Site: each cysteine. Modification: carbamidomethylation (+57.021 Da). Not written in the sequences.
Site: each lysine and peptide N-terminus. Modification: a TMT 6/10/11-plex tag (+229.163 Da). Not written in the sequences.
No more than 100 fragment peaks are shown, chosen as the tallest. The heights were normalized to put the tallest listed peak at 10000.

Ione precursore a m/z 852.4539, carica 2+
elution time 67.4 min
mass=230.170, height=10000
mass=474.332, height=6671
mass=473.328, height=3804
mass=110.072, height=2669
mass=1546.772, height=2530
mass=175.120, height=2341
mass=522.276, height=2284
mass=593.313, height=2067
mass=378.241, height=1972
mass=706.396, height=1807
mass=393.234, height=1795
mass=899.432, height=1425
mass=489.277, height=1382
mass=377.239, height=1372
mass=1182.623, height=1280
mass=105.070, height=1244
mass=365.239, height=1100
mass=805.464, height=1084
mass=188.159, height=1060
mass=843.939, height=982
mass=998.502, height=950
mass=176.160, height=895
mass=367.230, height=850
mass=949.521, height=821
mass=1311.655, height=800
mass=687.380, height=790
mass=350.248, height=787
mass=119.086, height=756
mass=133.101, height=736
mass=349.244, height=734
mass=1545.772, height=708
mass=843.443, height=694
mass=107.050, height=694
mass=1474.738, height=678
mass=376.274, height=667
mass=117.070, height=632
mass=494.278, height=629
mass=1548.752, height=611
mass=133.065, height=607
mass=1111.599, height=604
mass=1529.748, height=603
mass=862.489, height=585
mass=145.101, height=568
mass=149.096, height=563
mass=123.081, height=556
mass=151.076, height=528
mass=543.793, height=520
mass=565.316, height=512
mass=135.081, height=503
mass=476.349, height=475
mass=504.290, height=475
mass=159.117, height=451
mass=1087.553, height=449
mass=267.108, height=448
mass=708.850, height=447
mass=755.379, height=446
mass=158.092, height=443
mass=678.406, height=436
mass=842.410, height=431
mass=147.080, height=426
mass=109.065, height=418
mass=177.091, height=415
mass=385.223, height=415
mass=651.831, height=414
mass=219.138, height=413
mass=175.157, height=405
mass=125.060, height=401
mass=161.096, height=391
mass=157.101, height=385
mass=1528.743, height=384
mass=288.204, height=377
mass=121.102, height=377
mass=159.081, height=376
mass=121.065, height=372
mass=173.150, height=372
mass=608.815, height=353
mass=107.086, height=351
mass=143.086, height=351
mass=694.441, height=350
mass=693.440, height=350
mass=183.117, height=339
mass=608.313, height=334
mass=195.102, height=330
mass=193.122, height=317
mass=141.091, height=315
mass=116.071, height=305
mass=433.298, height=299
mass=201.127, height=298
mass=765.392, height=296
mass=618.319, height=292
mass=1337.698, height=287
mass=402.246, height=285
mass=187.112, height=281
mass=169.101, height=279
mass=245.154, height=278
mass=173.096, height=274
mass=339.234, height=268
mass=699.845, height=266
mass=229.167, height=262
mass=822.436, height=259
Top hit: YEALVGSHESNIR (prob. 0.99)
PTMs: only the fixed ones
Chemical formula: C71[13C]4H119N20[15N]O24
Calculated monoisotopic mass: 1702.8841 Da
Precursor mass error: +5.3 ppm
Intensity explained: 47%
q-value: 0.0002
Organism: Canis lupus
Measured neutral mass: 1702.893 Da
Order not shown by the fragments: none
Assigned peaks:
mz,ion
110.072,imm H
158.092,y1-NH3+
175.120,y1+
230.170,cleaved tag
288.204,y2+
365.239,a1+
385.223,y3-NH3+
393.234,b1+
402.246,y3+
489.277,y4+
494.278,a2+
522.276,b2+
543.793,b8++
565.316,a3+
593.313,b3+
608.313,b9++
608.815,b9++ 13C
618.319,y5+
651.831,b10++
678.406,a4+
699.845,b11-H2O++
706.396,b4+
708.850,b11++
755.379,y6+
765.392,b12++
805.464,b5+
842.410,y7+
843.443,parent-H2O++
843.939,parent-NH3++
862.489,b6+
899.432,y8+
949.521,b7+
998.502,y9+
1182.623,y11+
1311.655,y12+

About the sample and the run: The sample was prepared from Canis lupus familiaris. The sample: material: blood plasma. Cleaved with trypsin. Spectra were acquired on Q Exactive Plus.